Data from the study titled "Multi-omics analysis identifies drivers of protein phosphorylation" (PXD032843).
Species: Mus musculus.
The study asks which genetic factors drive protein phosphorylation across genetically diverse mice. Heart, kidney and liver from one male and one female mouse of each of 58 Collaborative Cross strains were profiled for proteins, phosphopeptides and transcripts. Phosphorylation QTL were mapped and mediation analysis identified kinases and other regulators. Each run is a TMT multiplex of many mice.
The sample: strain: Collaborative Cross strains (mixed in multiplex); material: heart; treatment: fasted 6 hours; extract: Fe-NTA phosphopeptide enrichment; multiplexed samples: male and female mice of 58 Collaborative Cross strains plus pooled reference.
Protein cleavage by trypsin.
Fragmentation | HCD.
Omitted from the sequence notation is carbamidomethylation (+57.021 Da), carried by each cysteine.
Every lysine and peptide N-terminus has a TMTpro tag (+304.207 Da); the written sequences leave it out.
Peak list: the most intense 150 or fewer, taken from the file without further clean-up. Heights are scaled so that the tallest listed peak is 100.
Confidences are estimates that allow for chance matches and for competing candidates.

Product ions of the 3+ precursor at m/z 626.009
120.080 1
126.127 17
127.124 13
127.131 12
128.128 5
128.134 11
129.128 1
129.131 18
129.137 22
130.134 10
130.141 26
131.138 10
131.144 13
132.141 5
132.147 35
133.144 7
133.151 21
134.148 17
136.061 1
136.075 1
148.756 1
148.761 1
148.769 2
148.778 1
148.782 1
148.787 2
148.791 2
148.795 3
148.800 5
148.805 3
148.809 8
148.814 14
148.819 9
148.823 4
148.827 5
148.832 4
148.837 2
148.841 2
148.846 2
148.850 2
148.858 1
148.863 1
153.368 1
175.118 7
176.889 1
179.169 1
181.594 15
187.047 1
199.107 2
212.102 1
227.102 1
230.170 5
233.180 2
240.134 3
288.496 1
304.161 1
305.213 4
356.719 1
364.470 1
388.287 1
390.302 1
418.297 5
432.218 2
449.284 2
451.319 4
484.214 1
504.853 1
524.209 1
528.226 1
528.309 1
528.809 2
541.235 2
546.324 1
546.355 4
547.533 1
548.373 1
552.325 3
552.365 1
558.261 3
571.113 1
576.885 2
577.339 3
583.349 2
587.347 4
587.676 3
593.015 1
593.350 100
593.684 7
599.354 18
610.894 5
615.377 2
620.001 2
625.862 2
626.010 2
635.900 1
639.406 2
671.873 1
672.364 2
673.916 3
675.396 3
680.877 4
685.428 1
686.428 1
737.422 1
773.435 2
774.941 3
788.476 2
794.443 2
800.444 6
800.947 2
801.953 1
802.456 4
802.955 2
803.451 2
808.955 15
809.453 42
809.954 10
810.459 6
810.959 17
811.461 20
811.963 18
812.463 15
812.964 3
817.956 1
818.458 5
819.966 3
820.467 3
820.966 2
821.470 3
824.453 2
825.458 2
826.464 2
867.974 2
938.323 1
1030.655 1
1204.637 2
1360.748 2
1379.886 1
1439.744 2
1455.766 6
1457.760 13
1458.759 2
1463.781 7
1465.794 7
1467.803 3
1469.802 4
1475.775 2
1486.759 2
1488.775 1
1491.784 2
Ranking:
1) IQELKGS[+79.9663]QER (99%)
Molecular formula: C65[13C]14H137N18[15N]4O27P | Share of listed intensity explained: 48% | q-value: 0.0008 | Protein: Pyrethroid hydrolase Ces2e (Ces2e, Q8BK48) | Observed mass: 1875.005 Da | Stretches of unproven order: none
Fragment matches: 175.118 [y_1] | 304.161 [y_2] | 432.218 [y_3] | 418.297 [b_1] | 546.355 [b_2] | 675.396 [b_3] | 788.476 [b_4] | 610.894 [b_5^2] | 639.406 [b_6^2] | 558.261 [y_5-98] | 552.325 [y_7-98^2] | 1360.748 [y_9-98] | 680.877 [y_9-98^2] | 673.916 [b_7-98^2] | 390.302 [a_1] | 593.350 [precursor-98^3] | 620.001 [precursor-18^3] | 626.010 [precursor^3] | 305.213 [whole tag] | 126.127 [reporter] | 127.124 [reporter] | 127.131 [reporter] | 128.128 [reporter] | 128.134 [reporter] | 129.128 [reporter] | 129.131 [reporter] | 129.137 [reporter] | 130.134 [reporter] | 130.141 [reporter] | 131.138 [reporter] | 131.144 [reporter] | 132.141 [reporter] | 132.147 [reporter] | 133.144 [reporter] | 133.151 [reporter] | 134.148 [reporter] | 593.684 [precursor-98^3 13C]